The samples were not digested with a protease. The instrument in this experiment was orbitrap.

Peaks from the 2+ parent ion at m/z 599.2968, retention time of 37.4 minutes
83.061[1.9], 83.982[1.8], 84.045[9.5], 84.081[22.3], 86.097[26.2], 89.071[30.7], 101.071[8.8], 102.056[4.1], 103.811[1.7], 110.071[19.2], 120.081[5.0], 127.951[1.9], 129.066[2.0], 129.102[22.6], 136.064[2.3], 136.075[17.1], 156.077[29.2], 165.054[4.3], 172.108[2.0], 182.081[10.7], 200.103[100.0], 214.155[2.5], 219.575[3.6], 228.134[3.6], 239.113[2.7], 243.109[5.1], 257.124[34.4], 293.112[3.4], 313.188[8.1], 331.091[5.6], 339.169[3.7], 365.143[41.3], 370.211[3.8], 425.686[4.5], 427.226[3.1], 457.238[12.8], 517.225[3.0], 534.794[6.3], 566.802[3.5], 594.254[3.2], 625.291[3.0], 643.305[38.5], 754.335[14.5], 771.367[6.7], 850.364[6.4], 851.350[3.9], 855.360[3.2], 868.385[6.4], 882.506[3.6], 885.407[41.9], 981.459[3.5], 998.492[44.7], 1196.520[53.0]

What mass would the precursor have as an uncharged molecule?
The neutral mass is 1196.579 Da, from (m/z − 1.00728) × 2.

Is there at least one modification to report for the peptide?
No, there is none to report.

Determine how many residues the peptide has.
It contains 11 residues.

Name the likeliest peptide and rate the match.
AQINQGESITH [99%]

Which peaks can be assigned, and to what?
b2 200.103
y9 998.492
y8 885.407
y6 643.305
y2 257.124
y1 156.077
imm. L/I 86.097
imm. H 110.071
y7-NH3 754.335
y4 457.238
imm. E-H2O 84.045
imm. Q 101.071
b3 313.188
y7 771.367
y8-NH3 868.385
NQ internal 243.109
imm. E 102.056
y3 370.211
IN internal 228.134
y9-NH3 981.459
b4 427.226
y6-H2O 625.291
y2-H2O 239.113
a2 172.108